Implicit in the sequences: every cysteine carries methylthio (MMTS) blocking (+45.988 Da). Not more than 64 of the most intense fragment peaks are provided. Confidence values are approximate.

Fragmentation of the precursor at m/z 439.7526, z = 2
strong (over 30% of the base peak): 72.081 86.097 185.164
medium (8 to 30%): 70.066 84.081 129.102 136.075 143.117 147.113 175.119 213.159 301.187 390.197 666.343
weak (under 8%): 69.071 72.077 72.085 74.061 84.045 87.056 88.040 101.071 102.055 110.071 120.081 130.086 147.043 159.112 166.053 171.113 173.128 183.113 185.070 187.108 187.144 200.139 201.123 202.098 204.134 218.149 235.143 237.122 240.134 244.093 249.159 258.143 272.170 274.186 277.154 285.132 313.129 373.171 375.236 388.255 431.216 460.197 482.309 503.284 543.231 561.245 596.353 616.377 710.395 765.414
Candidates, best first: {"IVYLNEK": "high, 99%"}
Modifications: none
Elemental formula: C41H67N9O12
Precursor mass error: -0.3 ppm
Bonds covered: 5 of 6
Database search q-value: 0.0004
Observed mass: 877.491 Da
Order taken from the database: N5-E6
Matched peaks:
- immonium V, 72.08
- immonium E-H2O, 84.05
- immonium K-NH3, 84.08
- immonium L/I, 86.10
- immonium N, 87.06
- immonium E, 102.06
- y1-H2O, 129.10
- y1-NH3, 130.09
- immonium Y, 136.08
- y1, 147.11
- a2, 185.16
- b2, 213.16
- internal NE, 244.09
- internal YL-CO, 249.16
- y2-H2O, 258.14
- internal YL, 277.15
- y3-NH3, 373.17
- y3, 390.20
- y4, 503.28
- y5, 666.34
- y6, 765.41

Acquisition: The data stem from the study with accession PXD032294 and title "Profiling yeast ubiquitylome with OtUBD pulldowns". Sample organism: Saccharomyces cerevisiae. Sample details: material: whole cell lysate, affinity pulldown eluate; medium: YPD; time: mid-exponential phase. The peptides come from proteins digested with trypsin. Source instrument: Q Exactive.